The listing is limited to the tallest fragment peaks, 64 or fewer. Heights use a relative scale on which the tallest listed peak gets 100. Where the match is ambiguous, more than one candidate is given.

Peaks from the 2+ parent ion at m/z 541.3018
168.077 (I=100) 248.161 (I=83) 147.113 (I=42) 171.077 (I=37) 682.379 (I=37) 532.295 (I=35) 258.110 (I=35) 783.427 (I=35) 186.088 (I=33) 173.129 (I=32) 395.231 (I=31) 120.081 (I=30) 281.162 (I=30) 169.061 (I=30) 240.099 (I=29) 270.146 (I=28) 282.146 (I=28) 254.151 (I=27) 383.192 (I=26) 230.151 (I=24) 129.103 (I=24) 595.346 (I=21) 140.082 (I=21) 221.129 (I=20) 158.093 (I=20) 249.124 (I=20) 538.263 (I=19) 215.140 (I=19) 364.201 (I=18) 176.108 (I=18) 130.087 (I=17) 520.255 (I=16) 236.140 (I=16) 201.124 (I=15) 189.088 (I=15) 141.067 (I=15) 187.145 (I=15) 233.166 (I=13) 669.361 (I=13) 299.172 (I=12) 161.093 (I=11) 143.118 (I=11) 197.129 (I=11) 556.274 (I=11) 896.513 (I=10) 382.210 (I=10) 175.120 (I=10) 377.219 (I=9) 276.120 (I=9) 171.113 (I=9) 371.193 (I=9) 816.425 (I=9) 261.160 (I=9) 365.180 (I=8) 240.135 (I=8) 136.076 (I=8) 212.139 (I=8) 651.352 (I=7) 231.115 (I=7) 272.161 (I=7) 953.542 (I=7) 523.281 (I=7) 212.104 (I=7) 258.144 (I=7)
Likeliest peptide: QGLTSSLFTK
Estimated confidence: 99%
Other possibilities: nothing close
PTMs: none | Chemical formula: C48H80N12O16 | Error: +6.9 ppm | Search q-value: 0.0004 | Protein's organism: Mytilus galloprovincialis
Peak annotations: 147.113 y1; 248.161 y2; 395.231 y3; 595.346 y5; 682.379 y6; 783.427 y7; 896.513 y8; 953.542 y9; 186.088 b2; 299.172 b3; 129.103 y1-H2O; 130.087 y1-NH3; 230.151 y2-H2O; 377.219 y3-H2O; 168.077 b2-H2O; 169.061 b2-NH3; 281.162 b3-H2O; 282.146 b3-NH3; 382.210 b4-H2O; 383.192 b4-NH3; 556.274 b6-H2O; 669.361 b7-H2O; 816.425 b8-H2O; 158.093 a2; 532.295 p-H2O++; 143.118 internal GL-CO; 161.093 internal TS-CO; 171.077 internal TS-H2O; 171.113 internal GL; 173.129 internal SL-CO; 187.145 internal LT-CO; 189.088 internal TS; 197.129 internal LT-H2O; 201.124 internal SL; 215.140 internal LT; 221.129 internal FT-CO; 231.115 internal FT-H2O; 233.166 internal LF-CO; 249.124 internal FT; 254.151 internal GLT-H2O; 258.110 internal TSS-H2O; 261.160 internal LF; 272.161 internal GLT; 276.120 internal TSS; 120.081 imm F

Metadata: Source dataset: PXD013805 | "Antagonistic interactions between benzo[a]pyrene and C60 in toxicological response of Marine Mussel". Derived from Mytilus galloprovincialis. Conditions of this sample: material: digestive gland. The peptides come from proteins digested with trypsin. These spectra were measured on LTQ Orbitrap Velos.